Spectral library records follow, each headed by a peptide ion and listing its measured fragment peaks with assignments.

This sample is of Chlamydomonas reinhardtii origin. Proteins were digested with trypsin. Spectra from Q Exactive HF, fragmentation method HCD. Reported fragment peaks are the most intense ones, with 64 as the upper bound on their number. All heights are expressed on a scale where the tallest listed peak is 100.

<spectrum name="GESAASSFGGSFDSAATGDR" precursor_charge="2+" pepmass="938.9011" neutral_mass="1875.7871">
<mz_values>110.072 115.075 120.082 127.039 145.050 146.923 147.101 159.077 175.119 183.064 187.072 219.085 224.999 247.078 256.091 258.543 274.103 276.101 325.113 327.130 342.137 347.168 376.186 388.185 445.224 448.214 485.199 599.277 677.315 792.340 903.855 975.190 1001.836 1026.437 1083.456 1140.499 1141.481 1287.551 1374.564 1375.593 1461.605 1462.595 1463.623 1534.636</mz_values>
<intensity_values>18 14 19 16 29 13 40 26 47 24 31 18 23 15 25 15 36 23 18 26 15 38 20 14 17 22 20 18 59 22 16 17 15 31 29 100 49 46 42 38 44 50 29 16</intensity_values>
<assignment>"" "" "F immonium" "" "" "" "" "a2" "y1" "" "b2" "" "" "" "b3-H2O" "" "b3" "" "" "b4-H2O" "" "y3" "" "" "" "y4" "b6-H2O" "" "y7" "y8" "" "" "" "y10" "y11" "y12" "" "y13" "" "" "y15" "" "" ""</assignment>
</spectrum>
Match probability: 0.99